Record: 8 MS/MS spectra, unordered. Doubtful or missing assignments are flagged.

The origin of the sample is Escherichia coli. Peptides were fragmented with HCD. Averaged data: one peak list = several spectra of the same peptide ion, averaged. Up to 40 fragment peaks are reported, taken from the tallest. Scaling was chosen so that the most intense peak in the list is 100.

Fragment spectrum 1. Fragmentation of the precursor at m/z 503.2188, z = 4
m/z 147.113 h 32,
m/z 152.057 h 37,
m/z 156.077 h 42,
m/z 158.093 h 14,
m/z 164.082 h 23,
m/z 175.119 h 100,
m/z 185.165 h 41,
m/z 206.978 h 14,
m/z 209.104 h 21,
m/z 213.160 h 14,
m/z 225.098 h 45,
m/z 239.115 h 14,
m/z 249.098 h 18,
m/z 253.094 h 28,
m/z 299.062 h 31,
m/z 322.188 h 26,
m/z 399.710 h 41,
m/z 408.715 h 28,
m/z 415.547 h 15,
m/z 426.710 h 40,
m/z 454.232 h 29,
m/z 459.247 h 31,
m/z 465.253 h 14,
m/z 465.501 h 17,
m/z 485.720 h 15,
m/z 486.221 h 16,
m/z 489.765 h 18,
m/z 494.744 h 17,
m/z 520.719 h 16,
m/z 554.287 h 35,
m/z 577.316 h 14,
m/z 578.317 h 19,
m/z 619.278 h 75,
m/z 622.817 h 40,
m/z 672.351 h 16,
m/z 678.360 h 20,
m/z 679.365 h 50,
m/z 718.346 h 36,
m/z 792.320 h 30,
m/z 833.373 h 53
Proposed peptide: N(+0.98)HHQHQDAAHDVC(+57.02)HFR
Probability correct: 0.99
Fragment assignments: y1-NH3 at 158.093; y1 at 175.119; a2 at 225.098; b2 at 253.094; y2 at 322.188; y3 at 459.247; y7 2+ at 485.720; y7 2+ isotope at 486.221; b9 2+ at 520.719; y4 at 619.278; y5 at 718.346; y6 at 833.373

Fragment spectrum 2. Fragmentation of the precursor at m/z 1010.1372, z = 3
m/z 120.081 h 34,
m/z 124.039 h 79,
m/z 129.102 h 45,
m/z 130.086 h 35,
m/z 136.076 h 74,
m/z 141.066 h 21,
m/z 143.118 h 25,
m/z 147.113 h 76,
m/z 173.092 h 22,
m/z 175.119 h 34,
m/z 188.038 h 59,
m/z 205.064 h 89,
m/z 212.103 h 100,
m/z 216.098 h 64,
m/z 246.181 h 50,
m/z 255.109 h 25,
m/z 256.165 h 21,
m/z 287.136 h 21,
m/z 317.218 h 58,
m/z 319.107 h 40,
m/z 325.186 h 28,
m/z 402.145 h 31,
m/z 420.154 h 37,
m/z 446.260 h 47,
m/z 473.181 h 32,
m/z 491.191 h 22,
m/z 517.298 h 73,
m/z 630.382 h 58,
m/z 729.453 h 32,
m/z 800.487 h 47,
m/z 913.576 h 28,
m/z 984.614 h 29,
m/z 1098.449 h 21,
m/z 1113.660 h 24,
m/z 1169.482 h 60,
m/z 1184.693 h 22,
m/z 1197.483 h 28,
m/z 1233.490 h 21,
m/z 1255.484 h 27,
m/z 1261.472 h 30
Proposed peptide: M(+15.99)NT(+79.97)AVGDEGGYAPNLGSNAEALAVIAEAVK
Probability correct: 0.45
Next best: M(+15.99)NTAVGDEGGYAPNLGS(+79.97)NAEALAVIAEAVK, 0.35; M(+15.99)NTAVGDEGGY(+79.97)APNLGSNAEALAVIAEAVK, 0.10
Fragment assignments for the first candidate: y1-H2O at 129.102; y1-NH3 at 130.086; imm. Y at 136.076; y1 at 147.113; int(PN) at 212.103; y2 at 246.181; int(ALA) at 256.165; y3 at 317.218; int(PNL) at 325.186; y4 at 446.260; y5 at 517.298; y6 at 630.382; y7 at 729.453; y8 at 800.487; y9 at 913.576; y10 at 984.614; y11 at 1113.660; y12 at 1184.693

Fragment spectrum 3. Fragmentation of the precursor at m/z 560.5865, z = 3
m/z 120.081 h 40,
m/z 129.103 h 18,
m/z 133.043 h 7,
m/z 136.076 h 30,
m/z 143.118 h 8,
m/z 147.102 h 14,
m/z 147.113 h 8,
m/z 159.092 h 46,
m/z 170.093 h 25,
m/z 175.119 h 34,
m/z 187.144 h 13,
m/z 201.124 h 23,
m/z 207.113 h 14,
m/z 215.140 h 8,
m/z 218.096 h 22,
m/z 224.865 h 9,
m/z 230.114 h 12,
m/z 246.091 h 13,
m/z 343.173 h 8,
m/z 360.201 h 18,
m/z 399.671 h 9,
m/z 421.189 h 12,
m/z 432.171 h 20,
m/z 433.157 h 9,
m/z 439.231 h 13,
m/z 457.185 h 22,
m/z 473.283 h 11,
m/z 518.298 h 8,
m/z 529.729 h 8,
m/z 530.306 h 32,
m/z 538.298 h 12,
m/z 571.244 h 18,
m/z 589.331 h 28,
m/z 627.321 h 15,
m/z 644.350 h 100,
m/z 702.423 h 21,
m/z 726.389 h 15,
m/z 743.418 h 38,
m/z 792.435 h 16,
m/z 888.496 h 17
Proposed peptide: NMWMDC(+57.02)VVNGINAR
Probability correct: 0.99
Fragment assignments: imm. C(cam) at 133.043; imm. W at 159.092; y1 at 175.119; a2 at 218.096; b2 at 246.091; y3-NH3 at 343.173; y3 at 360.201; b3 at 432.171; int(WMD) at 433.157; y4 at 473.283; y5 at 530.306; y6-NH3 at 627.321; y6 at 644.350; y7-NH3 at 726.389; y7 at 743.418

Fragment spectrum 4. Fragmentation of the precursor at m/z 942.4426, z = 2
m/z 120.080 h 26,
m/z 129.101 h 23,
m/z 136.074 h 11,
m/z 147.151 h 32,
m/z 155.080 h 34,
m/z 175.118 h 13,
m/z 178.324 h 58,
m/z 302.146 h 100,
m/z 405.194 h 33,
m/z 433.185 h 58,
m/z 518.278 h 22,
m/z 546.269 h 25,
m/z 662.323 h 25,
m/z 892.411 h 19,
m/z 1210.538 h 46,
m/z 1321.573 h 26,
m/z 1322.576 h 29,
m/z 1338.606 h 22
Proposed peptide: PGFMIQGGGFTEQMQQK
Probability correct: 0.90
Fragment assignments: imm. F at 120.080; y1-H2O at 129.101; b2 at 155.080; b3 at 302.146; a4 at 405.194; b4 at 433.185; a5 at 518.278; b5 at 546.269; y5 at 662.323; y7 at 892.411; y11 at 1210.538; y12-NH3 at 1321.573; y12-NH3 isotope at 1322.576; y12 at 1338.606

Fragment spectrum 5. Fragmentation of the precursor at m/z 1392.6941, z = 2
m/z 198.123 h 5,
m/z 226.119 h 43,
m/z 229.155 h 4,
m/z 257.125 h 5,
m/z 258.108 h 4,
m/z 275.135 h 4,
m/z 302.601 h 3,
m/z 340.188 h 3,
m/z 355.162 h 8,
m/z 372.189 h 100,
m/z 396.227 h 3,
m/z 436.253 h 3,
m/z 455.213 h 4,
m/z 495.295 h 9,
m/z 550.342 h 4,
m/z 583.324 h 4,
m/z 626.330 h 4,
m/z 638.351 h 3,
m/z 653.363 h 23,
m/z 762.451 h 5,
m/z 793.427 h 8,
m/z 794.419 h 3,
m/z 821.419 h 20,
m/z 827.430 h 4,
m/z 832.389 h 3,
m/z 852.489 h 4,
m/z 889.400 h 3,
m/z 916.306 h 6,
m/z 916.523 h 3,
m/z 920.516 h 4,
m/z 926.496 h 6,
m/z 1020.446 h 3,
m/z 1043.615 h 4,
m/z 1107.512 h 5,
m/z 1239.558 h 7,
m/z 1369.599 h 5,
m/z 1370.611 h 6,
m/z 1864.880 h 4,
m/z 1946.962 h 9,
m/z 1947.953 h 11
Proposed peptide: MPLEDFVGMFAMPALN(+0.98)VPAVPAIPQQ
Probability correct: 0.90
Fragment assignments: int(PQ-CO) at 198.123; int(PQ) at 226.119; y2-H2O at 257.125; y2-NH3 at 258.108; y2 at 275.135; int(PLE) at 340.188; y3-NH3 at 355.162; y3 at 372.189; int(PAVPA) at 436.253; int(PLED) at 455.213; y6 at 653.363; b7 at 832.389; b8 at 889.400; y9 at 920.516; b9 at 1020.446; b12 at 1369.599; b12 isotope at 1370.611; b17 at 1864.880

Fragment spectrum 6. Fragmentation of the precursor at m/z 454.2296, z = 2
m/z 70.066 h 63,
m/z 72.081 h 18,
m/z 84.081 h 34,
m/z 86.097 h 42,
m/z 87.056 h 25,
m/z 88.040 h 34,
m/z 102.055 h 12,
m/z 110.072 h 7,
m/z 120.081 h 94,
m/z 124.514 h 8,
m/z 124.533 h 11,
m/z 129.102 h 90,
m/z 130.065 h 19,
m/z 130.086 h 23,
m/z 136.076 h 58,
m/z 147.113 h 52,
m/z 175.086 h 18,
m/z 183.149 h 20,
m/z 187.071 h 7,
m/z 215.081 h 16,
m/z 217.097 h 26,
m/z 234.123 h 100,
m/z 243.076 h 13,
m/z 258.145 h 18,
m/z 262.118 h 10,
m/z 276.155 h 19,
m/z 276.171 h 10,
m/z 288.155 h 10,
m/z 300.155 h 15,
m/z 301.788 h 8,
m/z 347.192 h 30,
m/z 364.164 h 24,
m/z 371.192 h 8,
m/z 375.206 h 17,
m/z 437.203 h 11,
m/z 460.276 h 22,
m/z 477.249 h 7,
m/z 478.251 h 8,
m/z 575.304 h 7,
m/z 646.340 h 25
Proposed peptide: NFGELAEK
Probability correct: 0.99
Fragment assignments: imm. K-NH3 at 84.081; imm. L/I at 86.097; a1 at 87.056; imm. E at 102.055; imm. F at 120.081; y1-H2O at 129.102; y1-NH3 at 130.086; y1 at 147.113; int(GE) at 187.071; a2 at 234.123; y2-H2O at 258.145; b2 at 262.118; y2 at 276.155; int(GEL) at 300.155; y3 at 347.192; int(GELA) at 371.192; y4 at 460.276; y6 at 646.340

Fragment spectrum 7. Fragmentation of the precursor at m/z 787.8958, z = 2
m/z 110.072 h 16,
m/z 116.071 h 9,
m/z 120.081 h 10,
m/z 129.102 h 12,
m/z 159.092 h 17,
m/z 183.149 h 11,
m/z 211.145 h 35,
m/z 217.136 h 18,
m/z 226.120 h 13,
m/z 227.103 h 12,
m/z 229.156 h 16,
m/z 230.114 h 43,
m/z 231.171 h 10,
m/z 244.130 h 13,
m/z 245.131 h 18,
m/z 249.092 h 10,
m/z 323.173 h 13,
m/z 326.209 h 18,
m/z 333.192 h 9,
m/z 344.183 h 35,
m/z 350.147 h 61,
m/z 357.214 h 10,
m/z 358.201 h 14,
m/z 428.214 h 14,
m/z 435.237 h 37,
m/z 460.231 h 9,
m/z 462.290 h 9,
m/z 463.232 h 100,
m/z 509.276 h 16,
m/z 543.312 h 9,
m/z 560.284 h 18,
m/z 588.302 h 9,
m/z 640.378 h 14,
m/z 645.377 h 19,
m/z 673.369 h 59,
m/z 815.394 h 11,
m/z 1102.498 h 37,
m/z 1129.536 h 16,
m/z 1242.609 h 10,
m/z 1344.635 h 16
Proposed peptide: NINRDMATGEIEVL
Probability correct: 0.60
Fragment assignments: y2 at 231.171; b7 at 815.394; b10 at 1102.498; b12 at 1344.635

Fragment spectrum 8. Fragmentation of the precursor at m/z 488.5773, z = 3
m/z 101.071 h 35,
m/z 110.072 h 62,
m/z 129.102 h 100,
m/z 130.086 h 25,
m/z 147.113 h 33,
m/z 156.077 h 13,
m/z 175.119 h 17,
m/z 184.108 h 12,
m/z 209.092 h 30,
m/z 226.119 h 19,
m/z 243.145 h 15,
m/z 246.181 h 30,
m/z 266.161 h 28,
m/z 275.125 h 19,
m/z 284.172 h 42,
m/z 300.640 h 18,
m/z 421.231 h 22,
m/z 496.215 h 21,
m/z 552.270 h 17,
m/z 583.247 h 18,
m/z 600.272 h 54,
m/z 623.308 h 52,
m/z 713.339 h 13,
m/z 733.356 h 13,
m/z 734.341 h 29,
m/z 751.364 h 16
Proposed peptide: NKQNDLQAMHHK
Probability correct: 0.99
Fragment assignments: imm. Q at 101.071; imm. H at 110.072; y1-H2O at 129.102; y1-NH3 at 130.086; y1 at 147.113; b2-NH3 at 226.119; b2 at 243.145; y2-H2O at 266.161; int(HH) at 275.125; y2 at 284.172; b5 2+ at 300.640; y3 at 421.231; y4 at 552.270; b5-NH3 at 583.247; b5 at 600.272; y5 at 623.308; y6-NH3 at 734.341; y6 at 751.364